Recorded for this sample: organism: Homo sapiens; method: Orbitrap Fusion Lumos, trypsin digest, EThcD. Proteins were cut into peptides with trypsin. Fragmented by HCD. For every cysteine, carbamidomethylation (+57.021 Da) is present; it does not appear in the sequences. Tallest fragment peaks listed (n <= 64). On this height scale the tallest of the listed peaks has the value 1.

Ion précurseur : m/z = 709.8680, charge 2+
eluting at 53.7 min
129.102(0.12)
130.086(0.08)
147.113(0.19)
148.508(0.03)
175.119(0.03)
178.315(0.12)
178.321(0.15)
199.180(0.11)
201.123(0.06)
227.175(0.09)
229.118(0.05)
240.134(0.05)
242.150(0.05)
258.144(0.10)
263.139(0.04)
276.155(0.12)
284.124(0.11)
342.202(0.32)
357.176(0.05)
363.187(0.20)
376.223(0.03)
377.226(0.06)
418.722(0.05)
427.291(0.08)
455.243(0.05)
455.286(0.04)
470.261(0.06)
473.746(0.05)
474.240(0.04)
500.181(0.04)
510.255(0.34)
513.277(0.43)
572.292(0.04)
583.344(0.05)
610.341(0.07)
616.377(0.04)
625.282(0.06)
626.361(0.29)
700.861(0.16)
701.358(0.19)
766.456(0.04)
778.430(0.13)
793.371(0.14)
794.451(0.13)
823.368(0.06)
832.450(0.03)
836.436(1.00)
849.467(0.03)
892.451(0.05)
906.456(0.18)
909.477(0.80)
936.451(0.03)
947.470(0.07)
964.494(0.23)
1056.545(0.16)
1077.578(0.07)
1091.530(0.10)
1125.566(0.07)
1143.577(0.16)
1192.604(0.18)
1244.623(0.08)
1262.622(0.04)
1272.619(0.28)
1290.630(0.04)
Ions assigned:
| m/z | ion |
|---|---|
| 129.102 | y1-H2O |
| 130.086 | y1-NH3 |
| 147.113 | y1 |
| 201.123 | int. DL-CO |
| 229.118 | int. DL |
| 242.150 | int. LAG |
| 258.144 | y2-H2O |
| 276.155 | y2 |
| 284.124 | int. PAD |
| 357.176 | int. LAGD |
| 363.187 | y3 |
| 455.243 | b9^2 |
| 510.255 | y4 |
| 513.277 | b5 |
| 572.292 | b11^2 |
| 625.282 | y5 |
| 626.361 | b6 |
| 700.861 | prec-H2O^2 |
| 701.358 | prec-NH3^2 |
| 766.456 | a8 |
| 793.371 | y7 |
| 794.451 | b8 |
| 892.451 | b9-NH3 |
| 906.456 | y8 |
| 909.477 | b9 |
| 1056.545 | b10 |
| 1125.566 | b11-H2O |
| 1143.577 | b11 |
| 1244.623 | y12-H2O |
| 1262.622 | y12 |
| 1272.619 | b12 |
Best candidate: RLAGDLPADFSEK
Reliability: confident, 99%
Calculated mass: 1417.7201 Da; Error: +0.9 ppm; Explained intensity: 58%; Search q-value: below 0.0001; Observed mass: 1417.721 Da
Apparently also in the isolation window: ILDIQPEGLHQR (2+, m/z 709.89): y1 175.119, b2 227.175, b3 342.202, b4 455.286, b5 583.344, y5 610.341, y7 836.436, y8 964.494, y9 1077.578, y10 1192.604